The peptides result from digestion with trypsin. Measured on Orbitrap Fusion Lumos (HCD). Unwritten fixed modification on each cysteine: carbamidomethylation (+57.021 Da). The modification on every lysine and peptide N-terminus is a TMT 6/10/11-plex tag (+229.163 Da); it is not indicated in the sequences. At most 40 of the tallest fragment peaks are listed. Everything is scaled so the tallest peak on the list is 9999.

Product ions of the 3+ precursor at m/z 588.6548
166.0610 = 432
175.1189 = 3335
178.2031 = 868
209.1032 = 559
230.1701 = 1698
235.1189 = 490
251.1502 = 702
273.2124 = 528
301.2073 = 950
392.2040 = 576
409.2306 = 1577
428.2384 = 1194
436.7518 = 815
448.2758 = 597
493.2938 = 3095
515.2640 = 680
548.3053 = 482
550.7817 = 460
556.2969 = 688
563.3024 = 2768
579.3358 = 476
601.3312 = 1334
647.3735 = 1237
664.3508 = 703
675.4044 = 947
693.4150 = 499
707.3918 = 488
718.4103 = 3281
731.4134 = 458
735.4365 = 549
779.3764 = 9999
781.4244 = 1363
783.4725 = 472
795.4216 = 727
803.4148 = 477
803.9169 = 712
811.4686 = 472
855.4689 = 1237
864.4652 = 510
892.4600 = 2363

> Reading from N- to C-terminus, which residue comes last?
Arginine, i.e. R.

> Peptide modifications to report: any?
No modification to report.

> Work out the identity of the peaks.
175.1189 → y1+ +R
409.2306 → y3+ +PH
735.4365 → y6+ +AVR
436.7518 → y7++ +H
493.2938 → y8++ +I
601.3312 → y10++ +TD
301.2073 → b1+ +A
448.2758 → b2+ +F
563.3024 → b3+ +D
664.3508 → b4+ +T
779.3764 → b5+ +D
892.4600 → b6+ +I
515.2640 → b7++ +H
550.7817 → b8++ +A
795.4216 → b12++
392.2040 → y3-NH3+
548.3053 → y4-NH3+
647.3735 → y5-NH3+
718.4103 → y6-NH3+
855.4689 → y7-NH3+
428.2384 → y7-NH3++
273.2124 → a1+
864.4652 → a6+
209.1032 → int HA
235.1189 → int PH
251.1502 → int IH
230.1701 → whole tag

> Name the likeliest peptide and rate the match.
AFDTDIHAVRPHR [very strong, 99%]

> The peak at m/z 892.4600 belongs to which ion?
m/z 892.4600 is assigned as b6+, that is, the first 6 residues (AFDTDI), charge 1+.

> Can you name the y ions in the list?
y1, y3, y6, y7, y8 and y10.